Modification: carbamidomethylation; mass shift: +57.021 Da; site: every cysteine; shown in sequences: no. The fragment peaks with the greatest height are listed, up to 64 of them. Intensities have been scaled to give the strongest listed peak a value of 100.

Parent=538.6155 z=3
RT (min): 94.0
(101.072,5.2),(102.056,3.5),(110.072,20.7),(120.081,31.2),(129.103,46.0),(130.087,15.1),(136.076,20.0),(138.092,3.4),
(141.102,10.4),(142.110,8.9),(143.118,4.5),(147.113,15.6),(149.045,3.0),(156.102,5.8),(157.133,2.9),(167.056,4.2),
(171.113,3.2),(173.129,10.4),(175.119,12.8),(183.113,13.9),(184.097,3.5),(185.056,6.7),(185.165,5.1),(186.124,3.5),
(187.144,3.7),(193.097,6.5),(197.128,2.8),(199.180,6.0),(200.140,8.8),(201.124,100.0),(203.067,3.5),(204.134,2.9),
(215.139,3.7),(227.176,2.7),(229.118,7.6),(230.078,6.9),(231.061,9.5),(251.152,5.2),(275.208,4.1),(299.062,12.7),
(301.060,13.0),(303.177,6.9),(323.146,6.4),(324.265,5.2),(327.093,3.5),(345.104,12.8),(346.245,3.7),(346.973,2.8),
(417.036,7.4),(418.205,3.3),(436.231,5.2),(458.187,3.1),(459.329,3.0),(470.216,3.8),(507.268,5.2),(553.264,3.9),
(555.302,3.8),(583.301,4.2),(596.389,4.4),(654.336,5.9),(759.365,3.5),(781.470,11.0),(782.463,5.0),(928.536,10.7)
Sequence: DLDDNLFGQHLAKK (near certain)
Chemical formula: C71H112N20O23
Error: +2.3 ppm
Intensity explained: 53%
Source protein: Torsin-1A (TOR1A, O14656)
Residues: 64-77
Taxon: Homo sapiens
Peak labels: 201.124 (a2), 129.103 (y1-H2O), 120.081 (immonium F), 110.072 (immonium H), 147.113 (y1), 130.087 (y1-NH3), 345.104 (internal DDN), 781.470 (y7), 928.536 (y8), 229.118 (b2), 323.146 (internal GQH), 101.072 (immonium Q), 436.231 (internal GQHL), 596.389 (y5), 275.208 (y2), 470.216 (internal FGQH), 346.245 (y3), 458.187 (internal LDDN), 459.329 (y4)

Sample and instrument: Sample species: Homo sapiens. The sample: material: peripheral blood mononuclear cells; treatment: inflammatory stimulation; extract: cytoplasmic protein fraction; method: Q Exactive, shotgun LC-MS/MS. Enzymatic digestion was performed using trypsin. Precursors were fragmented using HCD.